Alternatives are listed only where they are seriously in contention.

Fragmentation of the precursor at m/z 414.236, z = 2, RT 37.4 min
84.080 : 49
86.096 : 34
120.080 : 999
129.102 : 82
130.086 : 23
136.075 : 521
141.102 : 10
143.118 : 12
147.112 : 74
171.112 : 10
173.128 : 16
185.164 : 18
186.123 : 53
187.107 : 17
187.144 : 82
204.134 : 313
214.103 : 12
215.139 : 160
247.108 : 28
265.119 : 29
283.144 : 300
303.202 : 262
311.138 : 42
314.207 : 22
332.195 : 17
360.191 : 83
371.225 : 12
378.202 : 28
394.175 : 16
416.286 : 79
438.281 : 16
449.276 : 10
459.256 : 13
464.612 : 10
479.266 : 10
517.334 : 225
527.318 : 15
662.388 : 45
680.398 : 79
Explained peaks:
147.11 → y1 +K
204.13 → y2 +G
303.20 → y3 +V
416.29 → y4 +L
517.33 → y5 +T
680.40 → y6 +Y
311.14 → b2 +FY
129.10 → y1-18
130.09 → y1-17
186.12 → y2-18
187.11 → y2-17
662.39 → y6-18
394.18 → b3-18
283.14 → a2
187.14 → int. TL-28
215.14 → int. TL
247.11 → int. YT-18
265.12 → int. YT
314.21 → int. TLV
360.19 → int. YTL-18
371.23 → int. TLVG
378.20 → int. YTL
84.08 → imm(K-17)
86.10 → imm(L/I)
120.08 → imm(F)
136.08 → imm(Y)
Top hit: FYTLVGK
Posterior probability: 99%
Chemical formula: C41H62N8O10
Theoretical neutral mass: 826.4589 Da
Intensity explained: 96%
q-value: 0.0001
Stretches of unproven order: none

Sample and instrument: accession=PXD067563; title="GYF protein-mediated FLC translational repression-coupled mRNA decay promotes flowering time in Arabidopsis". The specimen is from Arabidopsis thaliana. Recorded for this sample: material: seedlings; time: 1 week old; genotype: wild type; treatment: GFP-Trap pull-down; extract: GFP-Trap immunoprecipitate, on-bead digest. Peptides were generated by digestion with trypsin. The fragmentation method was HCD, and the measurements were made on Orbitrap Eclipse.